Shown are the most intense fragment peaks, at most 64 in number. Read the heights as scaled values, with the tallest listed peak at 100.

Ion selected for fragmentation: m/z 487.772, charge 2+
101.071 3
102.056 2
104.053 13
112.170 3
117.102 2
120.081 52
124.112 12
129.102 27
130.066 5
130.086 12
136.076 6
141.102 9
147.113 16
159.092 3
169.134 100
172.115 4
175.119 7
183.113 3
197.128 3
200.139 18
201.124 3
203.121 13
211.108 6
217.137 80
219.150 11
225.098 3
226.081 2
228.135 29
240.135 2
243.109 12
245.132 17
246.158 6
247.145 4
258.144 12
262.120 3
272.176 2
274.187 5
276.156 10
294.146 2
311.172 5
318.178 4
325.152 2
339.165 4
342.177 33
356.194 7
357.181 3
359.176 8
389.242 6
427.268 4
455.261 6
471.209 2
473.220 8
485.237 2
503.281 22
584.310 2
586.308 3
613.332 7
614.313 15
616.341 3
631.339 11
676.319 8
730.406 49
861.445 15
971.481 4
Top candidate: IMVQNIEK
Assignment confidence: secure
Mods: none
Molecular formula: C42H75N11O13S
Calculated mass: 973.5267 Da
Intensity explained: 51%
Backbone bonds with an ion: 7 of 7
Neutral mass: 973.529 Da
Annotation: 101.07: immonium Q | 102.06: immonium E | 104.05: immonium M | 129.10: y1-H2O | 130.09: y1-NH3 | 147.11: y1 | 217.14: a2 | 245.13: b2 | 258.14: y2-H2O | 276.16: y2 | 342.18: int VQN | 356.19: int QNI | 359.18: int MVQ | 389.24: y3 | 455.26: int VQNI | 473.22: int MVQN | 485.24: int QNIE | 503.28: y4 | 586.31: b5 | 613.33: y5-H2O | 614.31: y5-NH3 | 631.34: y5 | 730.41: y6 | 861.45: y7

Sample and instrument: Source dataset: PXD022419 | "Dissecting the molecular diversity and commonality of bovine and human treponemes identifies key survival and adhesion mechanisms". Sample details: organism: Treponema pedis; material: cell pellet. Protease for the digest: trypsin. Recorded on Q Exactive.